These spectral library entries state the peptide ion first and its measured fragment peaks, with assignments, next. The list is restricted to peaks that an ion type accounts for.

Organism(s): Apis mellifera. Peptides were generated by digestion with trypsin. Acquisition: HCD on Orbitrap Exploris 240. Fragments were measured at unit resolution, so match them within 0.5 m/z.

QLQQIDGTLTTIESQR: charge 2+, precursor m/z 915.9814
1220.75; 1000 (y11)
1105.72; 866 (y10)
353.24; 715 (b3-17)
370.28; 537 (b3)
1221.74; 471 (y11 isotope)
1333.81; 462 (y12)
834.53; 448 (y7)
214.26; 426 (a2)
390.26; 381 (y3)
481.31; 361 (b4-17)
242.22; 353 (b2)
1106.67; 330 (y10 isotope)
225.22; 309 (b2-17)
224.23; 307 (b2-18)
352.24; 297 (b3-18)
947.64; 290 (y8)
1461.90; 285 (y13)
480.34; 284 (b4-18)
766.40; 278 (b7-17)
1334.82; 267 (y12 isotope)
519.32; 257 (y4)
175.23; 236 (y1)
733.45; 227 (y6)
667.35; 209 (y12^2)
765.41; 203 (b7-18)
1462.86; 187 (y13 isotope)
767.45; 176 (b7-17 isotope)
Match confidence: almost certain

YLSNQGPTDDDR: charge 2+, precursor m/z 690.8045
249.22; 1000 (a2)
775.42; 560 (y7)
175.21; 518 (y1)
290.23; 459 (y2)
277.23; 323 (b2)
405.22; 309 (y3)
718.30; 265 (y6)
1104.63; 156 (y10)
886.51; 130 (y8-17)
364.22; 103 (b3)
157.21; 102 (y1-18)
406.18; 100 (y3 isotope)
520.26; 88 (y4)
758.35; 87 (y7-17)
1017.59; 78 (y9)
Match confidence: almost certain

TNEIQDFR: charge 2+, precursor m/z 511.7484
322.28; 1000 (y2)
216.20; 468 (b2)
565.36; 437 (y4)
175.24; 375 (y1)
678.42; 284 (y5)
120.16; 279 (immonium F)
807.47; 277 (y6)
199.22; 239 (b2-17)
345.25; 238 (b3)
283.19; 183 (y4^2)
328.20; 177 (b3-17)
566.34; 173 (y4 isotope)
437.25; 155 (y3)
157.18; 144 (y1-18)
Match confidence: almost certain

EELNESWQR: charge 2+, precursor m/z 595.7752
576.32; 1000 (y4)
819.45; 919 (y6)
175.15; 764 (y1)
231.14; 677 (a2)
259.13; 597 (b2)
159.15; 577 (immonium W)
705.48; 550 (y5)
932.55; 525 (y7)
303.23; 423 (y2)
577.34; 382 (y4 isotope)
489.28; 330 (y3)
241.08; 328 (b2-18)
820.45; 309 (y6 isotope)
Match confidence: almost certain

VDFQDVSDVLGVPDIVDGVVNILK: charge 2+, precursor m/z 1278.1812
1281.80; 1000 (y12)
1282.86; 497 (y12 isotope)
742.48; 395 (y7)
605.25; 351 (b5)
1437.96; 346 (y14)
487.38; 310 (y4)
857.47; 293 (y8)
587.30; 277 (b5-18)
1551.08; 269 (y15)
586.47; 245 (y5)
577.29; 202 (a5)
490.27; 195 (b4)
215.19; 185 (b2)
906.38; 167 (b8)
1069.68; 157 (y10)
260.19; 152 (y2)
987.50; 146 (b9-18)
Match confidence: almost certain